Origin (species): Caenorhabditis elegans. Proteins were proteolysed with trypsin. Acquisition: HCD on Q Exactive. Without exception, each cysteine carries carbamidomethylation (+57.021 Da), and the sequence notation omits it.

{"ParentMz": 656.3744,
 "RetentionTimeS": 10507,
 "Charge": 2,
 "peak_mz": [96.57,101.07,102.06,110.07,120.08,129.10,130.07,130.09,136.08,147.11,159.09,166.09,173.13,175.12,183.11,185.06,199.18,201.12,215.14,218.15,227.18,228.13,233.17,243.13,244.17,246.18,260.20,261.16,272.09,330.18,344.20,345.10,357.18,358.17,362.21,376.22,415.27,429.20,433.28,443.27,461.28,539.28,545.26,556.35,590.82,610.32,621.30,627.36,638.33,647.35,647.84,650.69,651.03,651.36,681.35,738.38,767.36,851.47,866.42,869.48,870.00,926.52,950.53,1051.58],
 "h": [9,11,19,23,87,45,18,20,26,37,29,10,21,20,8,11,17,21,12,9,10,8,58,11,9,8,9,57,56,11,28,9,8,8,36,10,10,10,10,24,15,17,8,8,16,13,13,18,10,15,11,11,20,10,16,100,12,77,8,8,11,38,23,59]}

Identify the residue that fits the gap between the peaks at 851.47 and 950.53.
The two peaks differ by 99.06; this matches valine (V), residue mass 99.07.

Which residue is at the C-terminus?
Lysine, symbol K.

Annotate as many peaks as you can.
- y8, 738.38
- imm F, 120.08
- y9, 851.47
- y11, 1051.58
- a2, 233.17
- b2, 261.16
- y1-H2O, 129.10
- y1, 147.11
- b3, 362.21
- b3-H2O, 344.20
- imm Y, 136.08
- b4-H2O, 443.27
- y10, 950.53
- y2-NH3, 201.12
- y1-NH3, 130.09
- y5, 539.28
- y7, 681.35
- y12-H2O++, 590.82
- b4, 461.28
- y6, 610.32
- y4, 376.22
- a4, 433.28
- y2, 218.15
- b5-H2O, 556.35

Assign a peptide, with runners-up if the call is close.
1. IFTVLGAAYGTAK - high, 99%

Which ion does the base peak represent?
Identity of m/z 738.38: y8 - the last 8 residues (GAAYGTAK), charge 1+.

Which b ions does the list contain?
b2, b3 and b4.

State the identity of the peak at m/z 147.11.
It is y1 at m/z 147.11: the last residue (K), charge 1+.